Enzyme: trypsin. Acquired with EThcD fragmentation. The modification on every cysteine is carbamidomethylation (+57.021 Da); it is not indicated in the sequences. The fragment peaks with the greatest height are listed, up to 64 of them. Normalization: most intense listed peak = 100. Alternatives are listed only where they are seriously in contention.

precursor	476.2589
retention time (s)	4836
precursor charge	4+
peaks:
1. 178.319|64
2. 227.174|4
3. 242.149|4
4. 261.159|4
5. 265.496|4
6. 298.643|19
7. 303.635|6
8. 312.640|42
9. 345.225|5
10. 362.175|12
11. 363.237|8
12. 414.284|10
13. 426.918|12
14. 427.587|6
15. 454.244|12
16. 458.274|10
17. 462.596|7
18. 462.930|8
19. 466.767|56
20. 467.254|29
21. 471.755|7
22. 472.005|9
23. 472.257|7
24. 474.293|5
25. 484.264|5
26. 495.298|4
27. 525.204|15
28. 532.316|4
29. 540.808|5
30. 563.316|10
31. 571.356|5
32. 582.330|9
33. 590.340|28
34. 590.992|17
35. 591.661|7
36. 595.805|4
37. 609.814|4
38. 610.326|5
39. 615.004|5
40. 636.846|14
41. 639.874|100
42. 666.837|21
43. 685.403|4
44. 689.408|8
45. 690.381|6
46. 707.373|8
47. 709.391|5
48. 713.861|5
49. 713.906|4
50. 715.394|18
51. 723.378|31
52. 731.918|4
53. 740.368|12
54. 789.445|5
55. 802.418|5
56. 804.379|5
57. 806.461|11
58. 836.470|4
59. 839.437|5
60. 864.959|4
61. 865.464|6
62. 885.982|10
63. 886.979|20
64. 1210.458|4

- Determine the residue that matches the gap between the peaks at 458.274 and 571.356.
  The gap comes to 113.082. The residue that fits is leucine or isoleucine (L/I), residue mass 113.084.

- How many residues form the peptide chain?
  Peptide length = 17 residues.

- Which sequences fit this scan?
  DHGNTVVVIEHNLDVIK
How sure: 99%

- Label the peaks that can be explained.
  y4 (474.293), y8 2+ (484.264), y9 2+ +I (540.808), y10 2+ +V (590.340), y11 2+ +V (639.874), y11 3+ (426.918), y12 2+ +V (689.408), z4 (458.274), z5 +L (571.356), z6 +N (685.403), z10 2+ (582.330), z13 2+ +TVV (731.918), z16 2+ +HGN (885.982), z16 3+ (590.992), b5 (525.204), b6 2+ +V (312.640), b7 2+ +V (362.175), c7 (740.368), c8 +V (839.437), c11 2+ +IEH (609.814), c12 2+ +N (666.837), c13 2+ +L (723.378), b6-H2O 2+ (303.635), precursor-H2O 4+ (471.755), precursor-NH3 4+ (472.005), precursor-NH3 4+ isotope (472.257)

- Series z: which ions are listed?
  z4, z5, z6, z10, z13 and z16.

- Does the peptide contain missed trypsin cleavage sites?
  None.

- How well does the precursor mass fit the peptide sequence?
  The error is +3.1 ppm, given a calculated m/z of 476.2574.